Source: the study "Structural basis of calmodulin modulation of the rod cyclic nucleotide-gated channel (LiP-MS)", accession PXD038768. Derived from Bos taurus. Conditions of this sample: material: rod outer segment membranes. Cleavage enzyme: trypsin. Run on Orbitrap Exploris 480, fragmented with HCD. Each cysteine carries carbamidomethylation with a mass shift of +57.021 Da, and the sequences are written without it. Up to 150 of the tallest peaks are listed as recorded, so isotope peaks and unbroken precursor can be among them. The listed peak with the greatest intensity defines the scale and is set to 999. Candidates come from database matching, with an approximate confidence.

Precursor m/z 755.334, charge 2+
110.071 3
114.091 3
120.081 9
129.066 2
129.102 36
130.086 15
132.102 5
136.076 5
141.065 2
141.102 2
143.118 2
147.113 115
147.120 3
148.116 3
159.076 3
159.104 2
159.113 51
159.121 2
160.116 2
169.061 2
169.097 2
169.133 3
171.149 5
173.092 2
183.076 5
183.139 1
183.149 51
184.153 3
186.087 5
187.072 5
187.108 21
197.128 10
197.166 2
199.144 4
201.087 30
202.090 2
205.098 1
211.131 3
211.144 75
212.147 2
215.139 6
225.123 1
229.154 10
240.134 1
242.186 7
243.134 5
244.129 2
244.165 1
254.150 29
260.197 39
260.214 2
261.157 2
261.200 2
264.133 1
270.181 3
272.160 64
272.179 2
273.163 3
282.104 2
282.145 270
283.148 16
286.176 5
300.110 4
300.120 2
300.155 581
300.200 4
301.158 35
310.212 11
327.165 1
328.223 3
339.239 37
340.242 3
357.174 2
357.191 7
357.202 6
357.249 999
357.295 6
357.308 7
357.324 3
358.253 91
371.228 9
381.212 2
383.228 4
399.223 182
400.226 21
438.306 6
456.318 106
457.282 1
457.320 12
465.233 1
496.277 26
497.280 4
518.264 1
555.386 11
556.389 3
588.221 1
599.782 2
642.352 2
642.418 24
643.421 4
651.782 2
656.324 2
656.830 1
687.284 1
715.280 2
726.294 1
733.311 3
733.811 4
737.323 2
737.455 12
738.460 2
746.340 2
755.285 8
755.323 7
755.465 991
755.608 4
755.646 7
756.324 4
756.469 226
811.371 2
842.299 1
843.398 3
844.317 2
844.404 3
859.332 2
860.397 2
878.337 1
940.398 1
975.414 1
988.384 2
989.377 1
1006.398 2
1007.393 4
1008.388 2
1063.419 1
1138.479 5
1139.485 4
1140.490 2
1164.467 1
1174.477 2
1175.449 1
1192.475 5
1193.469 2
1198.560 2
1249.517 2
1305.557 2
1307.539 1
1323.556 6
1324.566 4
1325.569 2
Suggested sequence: unknown